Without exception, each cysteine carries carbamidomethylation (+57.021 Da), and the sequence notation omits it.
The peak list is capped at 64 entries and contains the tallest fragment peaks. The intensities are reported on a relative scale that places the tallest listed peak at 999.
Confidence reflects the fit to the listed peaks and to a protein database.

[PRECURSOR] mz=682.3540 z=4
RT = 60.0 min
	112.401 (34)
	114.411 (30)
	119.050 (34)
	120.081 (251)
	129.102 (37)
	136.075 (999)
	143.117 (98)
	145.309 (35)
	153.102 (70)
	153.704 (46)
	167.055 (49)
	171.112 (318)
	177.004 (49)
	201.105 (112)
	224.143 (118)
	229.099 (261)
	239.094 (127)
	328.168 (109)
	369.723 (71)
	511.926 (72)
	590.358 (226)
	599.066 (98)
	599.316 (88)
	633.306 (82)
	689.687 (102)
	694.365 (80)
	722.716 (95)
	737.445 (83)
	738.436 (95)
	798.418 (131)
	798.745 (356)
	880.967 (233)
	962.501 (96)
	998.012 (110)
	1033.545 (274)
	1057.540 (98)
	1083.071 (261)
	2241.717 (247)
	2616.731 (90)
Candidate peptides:
#1 VAYPMVAAYSASKFALDGFFSSIRK (90%)
Modified residues: none | Chemical formula: C128H192N30O34S | Calculated mass: 2725.3938 Da | Backbone bonds with an ion: 10 of 24 | Protein's organism: Homo sapiens | Neutral mass: 2725.387 Da
Peak assignments:
immonium F: 120.081
y1-H2O: 129.102
immonium Y: 136.075
a2: 143.117
b2-H2O: 153.102
b2: 171.112
internal PM-CO: 201.105
internal PM: 229.099
internal PMV: 328.168
y5: 590.358
y22 4+: 599.066
y22 4+ 13C: 599.316
internal PMVAAY: 633.306
y12 2+: 694.365
y6: 737.445
y22 3+: 798.418
y22 3+ 13C: 798.745
y16 2+: 880.967
y17 2+: 962.501
y18 2+: 998.012
y19 2+: 1033.545
y20 2+: 1083.071

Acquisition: The sample was prepared from Homo sapiens. Digestion of the proteins employed trypsin. Fragmentation by HCD.